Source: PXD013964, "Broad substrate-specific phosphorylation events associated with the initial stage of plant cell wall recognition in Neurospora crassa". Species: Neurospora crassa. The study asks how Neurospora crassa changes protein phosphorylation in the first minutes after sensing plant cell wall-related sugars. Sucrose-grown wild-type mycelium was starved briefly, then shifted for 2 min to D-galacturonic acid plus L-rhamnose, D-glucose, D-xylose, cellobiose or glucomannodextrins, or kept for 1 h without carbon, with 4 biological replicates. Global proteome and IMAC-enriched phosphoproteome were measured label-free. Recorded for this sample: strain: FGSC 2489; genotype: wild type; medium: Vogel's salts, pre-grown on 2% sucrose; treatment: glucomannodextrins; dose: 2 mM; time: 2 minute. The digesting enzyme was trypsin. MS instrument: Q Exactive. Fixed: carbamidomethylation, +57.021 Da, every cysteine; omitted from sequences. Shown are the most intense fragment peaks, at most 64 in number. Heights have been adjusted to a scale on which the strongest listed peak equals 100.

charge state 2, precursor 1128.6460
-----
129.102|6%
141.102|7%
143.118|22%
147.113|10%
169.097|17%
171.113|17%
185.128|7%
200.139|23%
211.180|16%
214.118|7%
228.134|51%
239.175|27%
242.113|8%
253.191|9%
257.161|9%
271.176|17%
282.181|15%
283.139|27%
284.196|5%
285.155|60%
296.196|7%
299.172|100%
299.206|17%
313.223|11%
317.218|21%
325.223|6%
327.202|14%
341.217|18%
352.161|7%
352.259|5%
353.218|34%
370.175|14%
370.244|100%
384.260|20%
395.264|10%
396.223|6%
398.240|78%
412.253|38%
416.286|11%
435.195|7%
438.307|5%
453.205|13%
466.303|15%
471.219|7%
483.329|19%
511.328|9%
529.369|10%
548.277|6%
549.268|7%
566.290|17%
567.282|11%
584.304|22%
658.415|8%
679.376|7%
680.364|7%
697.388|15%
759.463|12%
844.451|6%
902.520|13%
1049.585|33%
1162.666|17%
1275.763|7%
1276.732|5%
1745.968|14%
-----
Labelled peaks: y1 +K (147.113) | y3 +GI (317.218) | y4 +V (416.286) | y5 +L (529.369) | y6 +E (658.415) | y7 +T (759.463) | y8 +E(me) (902.520) | y9 +F (1049.585) | y10 +I (1162.666) | y11 +L (1275.763) | y16 (1745.968) | b2 +AV (171.113) | b3 +G (228.134) | b4 +G (285.155) | b5 +I (398.240) | b6 +I (511.328) | y1-H2O (129.102) | y3-H2O (299.206) | a2 (143.118) | a3 (200.139) | a4 (257.161) | a5 (370.244) | a6 (483.329) | internal VGG (214.118) | internal IPA (282.181) | internal PAN (283.139) | internal GII (284.196) | internal VGGI (327.202) | internal GGII (341.217) | internal PANS (370.175) | internal IIPA (395.264) | internal IPAN (396.223) | internal PANST (471.219) | internal PANSTL (584.304)
Interpretation: AVGGIIPANSTLIFE(me)TELVGIK
Conf.: 0.90
Modifications: methylation on E15; Precursor mass error: -0.1 ppm; Matched intensity: 61%; Protein: FK506-binding protein 1A (fkr-2, P20080); Residues: 93-114; Observed mass: 2255.277 Da